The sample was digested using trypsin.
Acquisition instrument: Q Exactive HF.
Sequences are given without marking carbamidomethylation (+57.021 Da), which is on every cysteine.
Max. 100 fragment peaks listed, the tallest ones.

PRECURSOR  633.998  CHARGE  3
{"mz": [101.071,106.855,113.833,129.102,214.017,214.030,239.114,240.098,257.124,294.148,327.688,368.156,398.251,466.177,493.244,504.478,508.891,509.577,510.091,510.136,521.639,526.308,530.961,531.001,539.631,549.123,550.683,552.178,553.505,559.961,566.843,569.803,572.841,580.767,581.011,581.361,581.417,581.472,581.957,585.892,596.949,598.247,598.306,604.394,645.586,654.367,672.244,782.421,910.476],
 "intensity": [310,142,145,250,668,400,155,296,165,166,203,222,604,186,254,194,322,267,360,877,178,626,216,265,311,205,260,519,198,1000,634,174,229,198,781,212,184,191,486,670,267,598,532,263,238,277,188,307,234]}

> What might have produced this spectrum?
- RLQQQQQQQQLAQM(+15.99)K: 0.99

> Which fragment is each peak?
526.308 = b4+ | 398.251 = b3+ | 101.071 = immonium Q | 782.421 = b6+ | 654.367 = b5+ | 493.244 = y4+ | 129.102 = y1-H2O+ | 910.476 = b7+ | 327.688 = b5++ | 294.148 = y2+

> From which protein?
GRB10-interacting GYF protein 2 (Gigyf2, Q6Y7W8), residues 909 to 923.

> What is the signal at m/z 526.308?
The m/z 526.308 peak is b4+, meaning the first 4 residues (RLQQ), charge 1+.

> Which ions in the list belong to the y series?
y2 and y4.